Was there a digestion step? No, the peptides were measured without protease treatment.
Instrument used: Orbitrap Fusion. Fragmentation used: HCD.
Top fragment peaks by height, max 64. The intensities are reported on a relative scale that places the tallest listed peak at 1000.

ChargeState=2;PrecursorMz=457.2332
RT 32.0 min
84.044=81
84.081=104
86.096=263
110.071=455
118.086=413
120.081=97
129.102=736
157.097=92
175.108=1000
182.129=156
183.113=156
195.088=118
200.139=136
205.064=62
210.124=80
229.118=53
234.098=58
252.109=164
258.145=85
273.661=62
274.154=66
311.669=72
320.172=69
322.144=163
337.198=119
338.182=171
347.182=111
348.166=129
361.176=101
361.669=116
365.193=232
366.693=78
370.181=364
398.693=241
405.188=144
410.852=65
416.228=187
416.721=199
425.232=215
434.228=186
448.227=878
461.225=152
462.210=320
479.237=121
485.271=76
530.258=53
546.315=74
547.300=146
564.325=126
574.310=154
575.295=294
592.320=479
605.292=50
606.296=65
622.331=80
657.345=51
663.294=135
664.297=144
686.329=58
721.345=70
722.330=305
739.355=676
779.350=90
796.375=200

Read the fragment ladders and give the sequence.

From precursor m/z 457.2332 and charge 2+, the neutral mass comes to 912.452 Da.

y ladder from the C-terminus, baseline water + proton = 19.018:
y1 118.086: +99.068 = V
y2 175.108: +57.022 = G
y3 322.144: +147.036 = M(+15.99)
y(n) 686.329: +364.185 = a stretch of undetermined residues
Difference between MH+ and the last y ion: 227.13 = tentatively A + R, or L/I + N, or Q + V, order unknown

b series from the N-terminal end, starting value H+ (1.007):
b(n) 365.193: +364.186 = a stretch of undetermined residues
b(n) 479.237: +114.044 = maybe N, or G + G
b(n) 592.320: +113.083 = L/I
b(n) 739.355: +147.035 = M(+15.99)
b(n) 796.375: +57.020 = G
From the last b ion to the whole peptide (MH+, less water): 99.07 = V

Joining the ladders at b 365.193 and y 686.329: 137.06 = H

Sequence with mass gaps: [gap 227.13]H[gap 114.044]LM[Oxidation]GV. I and L are not distinguished.

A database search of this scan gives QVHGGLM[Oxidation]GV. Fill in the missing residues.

Gap 227.13 -> QV (227.127)
Gap 114.044 -> GG (114.043)
Whole peptide: calculated 912.449 Da, measured 912.452.

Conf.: 0.99
Peak annotations: immonium Q-NH3 = 84.044, immonium L/I = 86.096, immonium H = 110.071, y1 = 118.086, y2-H2O = 157.097, y2 = 175.108, int(HG) = 195.088, a2 = 200.139, int(M[Oxidation]G) = 205.064, b2-H2O = 210.124, int(HGG) = 252.109, y3-CH4SO = 258.145, y3 = 322.144, a3 = 337.198, b3-H2O = 347.182, b3-NH3 = 348.166, b7-H2O++ = 361.176, b7-NH3++ = 361.669, b3 = 365.193, b7++ = 370.181, b8++ = 398.693, b4-NH3 = 405.188, precursor-CH4SO++ = 425.232, precursor-H2O++ = 448.227, b5-H2O = 461.225, b5-NH3 = 462.210, b5 = 479.237, y6-CH4SO = 485.271, a6 = 564.325, b6-H2O = 574.310, b6-NH3 = 575.295, b6 = 592.320, y7-CH4SO = 622.331, y7 = 686.329, b7-H2O = 721.345, b7-NH3 = 722.330, b7 = 739.355, b8-NH3 = 779.350, b8 = 796.375